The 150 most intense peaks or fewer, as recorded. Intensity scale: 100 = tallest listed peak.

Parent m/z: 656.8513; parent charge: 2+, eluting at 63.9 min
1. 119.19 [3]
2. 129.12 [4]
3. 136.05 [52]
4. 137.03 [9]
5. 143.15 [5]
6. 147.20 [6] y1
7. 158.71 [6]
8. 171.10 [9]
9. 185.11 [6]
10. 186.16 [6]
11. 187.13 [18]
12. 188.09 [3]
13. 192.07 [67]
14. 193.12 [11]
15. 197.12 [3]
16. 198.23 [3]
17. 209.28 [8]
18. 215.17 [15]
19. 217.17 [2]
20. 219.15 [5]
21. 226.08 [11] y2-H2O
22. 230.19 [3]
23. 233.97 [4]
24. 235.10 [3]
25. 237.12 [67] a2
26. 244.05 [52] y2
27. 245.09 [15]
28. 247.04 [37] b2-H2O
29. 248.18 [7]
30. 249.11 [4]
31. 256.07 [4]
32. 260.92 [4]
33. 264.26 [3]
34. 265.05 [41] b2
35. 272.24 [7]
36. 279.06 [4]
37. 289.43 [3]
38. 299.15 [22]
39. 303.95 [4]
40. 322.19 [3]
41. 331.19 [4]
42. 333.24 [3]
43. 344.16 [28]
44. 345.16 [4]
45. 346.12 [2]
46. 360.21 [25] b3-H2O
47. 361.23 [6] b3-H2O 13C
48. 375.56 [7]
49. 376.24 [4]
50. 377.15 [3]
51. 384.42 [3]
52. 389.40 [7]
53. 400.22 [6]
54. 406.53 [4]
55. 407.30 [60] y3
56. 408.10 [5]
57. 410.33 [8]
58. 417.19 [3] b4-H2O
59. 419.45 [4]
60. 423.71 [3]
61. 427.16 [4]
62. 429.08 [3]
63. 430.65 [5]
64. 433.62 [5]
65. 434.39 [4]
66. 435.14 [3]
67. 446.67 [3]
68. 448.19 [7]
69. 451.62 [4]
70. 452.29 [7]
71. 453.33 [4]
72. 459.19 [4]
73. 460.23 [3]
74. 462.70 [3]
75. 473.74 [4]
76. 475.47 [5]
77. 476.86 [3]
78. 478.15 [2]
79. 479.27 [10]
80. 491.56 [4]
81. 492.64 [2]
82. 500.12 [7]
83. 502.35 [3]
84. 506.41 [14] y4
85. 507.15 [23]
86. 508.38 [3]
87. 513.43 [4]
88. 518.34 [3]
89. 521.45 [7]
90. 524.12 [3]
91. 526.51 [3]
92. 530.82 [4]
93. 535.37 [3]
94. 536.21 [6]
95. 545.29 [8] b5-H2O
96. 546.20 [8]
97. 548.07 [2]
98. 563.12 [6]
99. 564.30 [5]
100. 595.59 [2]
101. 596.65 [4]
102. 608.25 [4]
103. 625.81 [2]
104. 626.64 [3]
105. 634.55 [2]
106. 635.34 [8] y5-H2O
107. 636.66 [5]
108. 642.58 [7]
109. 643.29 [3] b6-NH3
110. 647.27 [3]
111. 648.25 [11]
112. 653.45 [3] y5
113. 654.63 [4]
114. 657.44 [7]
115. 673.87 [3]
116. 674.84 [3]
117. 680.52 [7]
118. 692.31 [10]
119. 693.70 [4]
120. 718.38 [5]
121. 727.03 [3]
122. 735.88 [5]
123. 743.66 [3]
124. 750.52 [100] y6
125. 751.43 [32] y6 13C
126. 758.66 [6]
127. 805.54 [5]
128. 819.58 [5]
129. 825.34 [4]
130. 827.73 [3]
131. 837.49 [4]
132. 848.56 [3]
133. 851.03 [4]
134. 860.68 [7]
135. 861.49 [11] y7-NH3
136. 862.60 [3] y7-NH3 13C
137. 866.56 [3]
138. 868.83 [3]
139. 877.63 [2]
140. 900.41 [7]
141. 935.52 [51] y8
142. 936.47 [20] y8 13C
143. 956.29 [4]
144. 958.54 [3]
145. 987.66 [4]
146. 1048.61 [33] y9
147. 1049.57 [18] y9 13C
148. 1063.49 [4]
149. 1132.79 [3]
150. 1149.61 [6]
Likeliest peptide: YTIGQPFVYPK [confident, 99%]
Modified residues: none
Theoretical neutral mass: 1311.6863 Da
Mass error: +1.3 ppm
Bond coverage: 8 of 10
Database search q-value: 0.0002
Protein: Citrate synthase (gltA, A0A1S1NWJ6)
Position in protein: 179-189
Protein's organism: Methylorubrum extorquens
Precursor neutral mass: 1311.688 Da
Residues whose order the peaks leave open: Y1-T2, G4-Q5

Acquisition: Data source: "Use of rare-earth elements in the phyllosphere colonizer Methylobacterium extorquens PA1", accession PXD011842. Species of origin: Methylorubrum extorquens PA1. The sample: strain: PA1; material: bacterial cells. The digesting enzyme was trypsin. Instrument: Orbitrap Fusion, HCD. Fragment tolerance: 0.5 m/z.